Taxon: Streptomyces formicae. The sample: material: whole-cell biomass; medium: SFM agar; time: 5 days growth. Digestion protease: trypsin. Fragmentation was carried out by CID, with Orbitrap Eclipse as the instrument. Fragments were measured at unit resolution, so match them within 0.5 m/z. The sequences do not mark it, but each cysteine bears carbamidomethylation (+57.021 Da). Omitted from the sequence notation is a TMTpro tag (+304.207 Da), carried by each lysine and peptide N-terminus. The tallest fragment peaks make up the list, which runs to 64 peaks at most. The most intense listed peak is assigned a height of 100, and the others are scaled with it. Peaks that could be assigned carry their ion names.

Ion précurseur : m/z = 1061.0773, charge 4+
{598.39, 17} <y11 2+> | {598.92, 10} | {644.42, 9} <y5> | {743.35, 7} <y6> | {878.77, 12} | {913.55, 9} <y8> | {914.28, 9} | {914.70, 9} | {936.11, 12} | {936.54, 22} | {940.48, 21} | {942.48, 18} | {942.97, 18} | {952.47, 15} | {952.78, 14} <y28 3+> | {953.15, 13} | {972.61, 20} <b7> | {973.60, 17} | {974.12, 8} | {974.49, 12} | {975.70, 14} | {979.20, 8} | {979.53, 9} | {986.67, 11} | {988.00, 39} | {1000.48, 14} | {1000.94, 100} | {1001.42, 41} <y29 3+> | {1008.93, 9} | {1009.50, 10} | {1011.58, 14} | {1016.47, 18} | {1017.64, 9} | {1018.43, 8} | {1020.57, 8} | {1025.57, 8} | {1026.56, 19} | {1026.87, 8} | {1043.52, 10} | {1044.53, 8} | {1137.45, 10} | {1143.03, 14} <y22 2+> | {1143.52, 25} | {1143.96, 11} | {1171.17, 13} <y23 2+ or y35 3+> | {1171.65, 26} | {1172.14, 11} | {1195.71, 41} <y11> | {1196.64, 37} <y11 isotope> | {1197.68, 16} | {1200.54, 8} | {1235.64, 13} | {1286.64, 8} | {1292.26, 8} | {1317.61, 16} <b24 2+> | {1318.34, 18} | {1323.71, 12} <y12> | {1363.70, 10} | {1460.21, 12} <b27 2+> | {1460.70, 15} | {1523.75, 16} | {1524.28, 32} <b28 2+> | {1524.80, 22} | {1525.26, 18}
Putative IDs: {"LAELLGAPVAFAQDTVGPAAHEAVDGLQPGQVAVIENLR": "90%"}
PTMs: only the fixed ones
Elemental formula: C183[13C]7H307N49[15N]2O58
Error: -0.4 ppm
Bonds covered: 10 of 38
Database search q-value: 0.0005
Species: Streptomyces formicae
Neutral mass: 4240.280 Da
Order taken from the database: L1-A7, P8-A10, A12-G17, P18-V24, D25-L27, P29-Q31, V32-A33, I35-R39